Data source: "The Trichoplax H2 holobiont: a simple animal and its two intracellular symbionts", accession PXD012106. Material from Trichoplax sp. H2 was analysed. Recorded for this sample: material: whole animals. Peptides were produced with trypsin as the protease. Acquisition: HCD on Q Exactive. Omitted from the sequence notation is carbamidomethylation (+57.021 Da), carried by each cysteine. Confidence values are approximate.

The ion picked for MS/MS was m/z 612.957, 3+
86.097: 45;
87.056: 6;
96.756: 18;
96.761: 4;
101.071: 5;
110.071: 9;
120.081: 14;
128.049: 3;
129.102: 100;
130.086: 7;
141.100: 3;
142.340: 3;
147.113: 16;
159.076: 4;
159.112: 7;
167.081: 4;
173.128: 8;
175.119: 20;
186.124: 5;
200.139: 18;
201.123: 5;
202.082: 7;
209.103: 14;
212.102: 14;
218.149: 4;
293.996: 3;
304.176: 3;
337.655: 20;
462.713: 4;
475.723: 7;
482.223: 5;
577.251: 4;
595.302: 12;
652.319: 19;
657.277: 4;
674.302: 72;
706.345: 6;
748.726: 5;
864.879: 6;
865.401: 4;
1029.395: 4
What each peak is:
imm. L/I: 86.097
imm. N: 87.056
imm. Q: 101.071
imm. H: 110.071
y1: 175.119
internal-NS: 202.082
b2: 209.103
internal-PN: 212.102
b3-H2O: 304.176
y5^2: 337.655
b9^2: 475.723
b4: 482.223
y4: 577.251
b5: 595.302
b6: 652.319
y5-NH3: 657.277
y5: 674.302
Possible peptides:
1. HALCLGPNSNVPNCQR, very strong
PTMs: only the fixed ones; Molecular formula: C74H121N27O24S2; Bonds covered: 8 of 15; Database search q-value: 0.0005